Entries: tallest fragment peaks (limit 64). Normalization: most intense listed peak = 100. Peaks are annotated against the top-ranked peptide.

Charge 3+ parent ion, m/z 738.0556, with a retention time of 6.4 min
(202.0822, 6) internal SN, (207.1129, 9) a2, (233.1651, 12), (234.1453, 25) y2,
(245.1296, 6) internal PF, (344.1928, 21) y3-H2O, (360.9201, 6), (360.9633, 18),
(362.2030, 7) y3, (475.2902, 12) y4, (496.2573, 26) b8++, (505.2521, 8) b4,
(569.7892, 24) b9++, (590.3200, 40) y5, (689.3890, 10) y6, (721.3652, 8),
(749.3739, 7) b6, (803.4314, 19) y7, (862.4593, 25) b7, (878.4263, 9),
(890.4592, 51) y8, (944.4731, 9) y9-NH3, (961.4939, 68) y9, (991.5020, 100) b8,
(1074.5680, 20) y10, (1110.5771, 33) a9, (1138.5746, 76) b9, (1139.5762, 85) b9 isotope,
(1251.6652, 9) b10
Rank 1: SFNRPFLEFIASNVDLQSK
Certainty: secure
PTMs: none | Chemical formula: C101H154N26O30 | Precursor mass error: +5.7 ppm | Share of listed intensity explained: 93% | Bonds covered: 13 of 18 | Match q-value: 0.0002 | Protein's organism: Dictyostelium discoideum | Measured neutral mass: 2211.145 Da | Order not shown by the fragments: S1-R4, P5-F6, S18-K19

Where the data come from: Material from Dictyostelium discoideum was analysed. The peptides result from digestion with trypsin. Fragmentation was carried out by HCD, with Q Exactive as the instrument.